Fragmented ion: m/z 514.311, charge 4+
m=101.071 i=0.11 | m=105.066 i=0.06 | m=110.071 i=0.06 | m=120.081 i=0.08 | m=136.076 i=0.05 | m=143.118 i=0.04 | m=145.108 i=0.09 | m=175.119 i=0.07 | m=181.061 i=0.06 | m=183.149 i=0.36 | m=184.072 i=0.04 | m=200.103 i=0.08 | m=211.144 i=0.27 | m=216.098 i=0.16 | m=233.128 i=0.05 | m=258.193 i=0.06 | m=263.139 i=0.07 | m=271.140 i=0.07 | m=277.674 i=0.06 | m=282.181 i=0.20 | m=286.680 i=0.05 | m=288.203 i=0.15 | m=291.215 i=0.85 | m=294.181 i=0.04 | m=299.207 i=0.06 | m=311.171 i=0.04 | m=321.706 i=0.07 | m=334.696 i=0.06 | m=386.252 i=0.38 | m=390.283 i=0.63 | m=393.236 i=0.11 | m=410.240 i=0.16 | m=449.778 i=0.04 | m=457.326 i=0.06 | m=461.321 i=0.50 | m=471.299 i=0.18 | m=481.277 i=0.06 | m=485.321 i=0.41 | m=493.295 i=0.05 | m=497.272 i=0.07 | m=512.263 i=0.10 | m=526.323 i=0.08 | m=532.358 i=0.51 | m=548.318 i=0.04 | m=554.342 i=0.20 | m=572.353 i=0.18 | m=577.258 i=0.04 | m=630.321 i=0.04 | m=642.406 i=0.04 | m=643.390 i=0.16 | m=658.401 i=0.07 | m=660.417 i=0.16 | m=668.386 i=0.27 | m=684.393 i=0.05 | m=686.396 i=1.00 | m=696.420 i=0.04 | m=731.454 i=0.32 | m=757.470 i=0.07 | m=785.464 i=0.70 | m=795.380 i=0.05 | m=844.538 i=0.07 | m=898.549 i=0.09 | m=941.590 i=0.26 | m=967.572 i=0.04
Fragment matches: immonium Q at 101.071 | cleaved tag at 145.108 | internal-PL-28 at 183.149 | internal-AQ at 200.103 | internal-PL at 211.144 | internal-SQ at 216.098 | b1 at 258.193 | internal-AQA at 271.140 | internal-PLA at 282.181 | y1 at 291.215 | b2 at 386.252 | y2 at 390.283 | y14^4 at 393.236 | internal-QPLA at 410.240 | a3 at 457.326 | y3 at 461.321 | y8^2 at 471.299 | internal-PLAQA at 481.277 | b3 at 485.321 | y4 at 532.358 | b4-18 at 554.342 | b4 at 572.353 | y5-17 at 643.390 | a5 at 658.401 | y5 at 660.417 | b5-18 at 668.386 | b5 at 686.396 | y6 at 731.454 | a6 at 757.470 | b6 at 785.464 | y7 at 844.538 | b7 at 898.549 | y8 at 941.590 | b8-18 at 967.572
Peptide candidates: {"(itraq4)-LQVSNVLSQPLAQAAVK(itraq4)": "near certain, 99%"}
Modifications: an iTRAQ 4-plex tag on the N-terminus and an iTRAQ 4-plex tag on K17; Backbone bonds with an ion: 15 of 16; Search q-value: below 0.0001; Residues whose order the peaks leave open: S8-Q9

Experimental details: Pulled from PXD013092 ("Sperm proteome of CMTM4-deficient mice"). Sample origin: Mus musculus. Proteins were proteolysed with trypsin. Instrument for these spectra: Q Exactive.